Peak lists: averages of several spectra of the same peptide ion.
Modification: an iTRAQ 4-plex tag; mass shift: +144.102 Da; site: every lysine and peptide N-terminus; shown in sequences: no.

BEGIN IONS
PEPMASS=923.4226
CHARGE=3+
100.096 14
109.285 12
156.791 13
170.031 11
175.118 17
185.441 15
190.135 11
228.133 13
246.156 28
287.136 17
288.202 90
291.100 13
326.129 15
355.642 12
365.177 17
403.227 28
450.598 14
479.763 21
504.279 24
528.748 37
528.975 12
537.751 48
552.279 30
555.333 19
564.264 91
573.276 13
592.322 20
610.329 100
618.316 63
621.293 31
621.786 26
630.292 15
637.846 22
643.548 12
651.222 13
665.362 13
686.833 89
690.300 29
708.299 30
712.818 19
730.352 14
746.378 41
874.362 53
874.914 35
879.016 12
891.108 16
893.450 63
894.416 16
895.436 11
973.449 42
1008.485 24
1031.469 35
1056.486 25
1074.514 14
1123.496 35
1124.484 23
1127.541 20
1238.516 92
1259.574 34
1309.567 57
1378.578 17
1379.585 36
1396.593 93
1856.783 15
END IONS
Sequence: TPPS(ph)TPPATANLSADDDFQNTDLR
Posterior probability: 50%
Runners-up: TPPST(ph)PPATANLSADDDFQNTDLR (30%); T(ph)PPSTPPATANLSADDDFQNTDLR (20%)
Taxon: Mus musculus
Peak assignments (top candidate): 175.118 y1 | 228.133 int. NL | 246.156 b1 | 287.136 int. TAN | 288.202 y2 | 365.177 y6-NH3++ | 403.227 y3 | 504.279 y4 | 552.279 int. PPATAN | 610.329 b5-H3PO4 | 618.316 y5 | 690.300 b5-H2O | 708.299 b5 | 746.378 y6 | 893.450 y7 | 973.449 b8 | 1008.485 y8 | 1056.486 b9-H2O | 1074.514 b9 | 1123.496 y9 | 1124.484 y9 13C | 1127.541 b10-H2O | 1238.516 y10 | 1259.574 b11 | 1309.567 y11 | 1378.578 y12-H2O | 1379.585 y12-NH3 | 1396.593 y12

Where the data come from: Sample from Mus musculus. Fragmentation: HCD.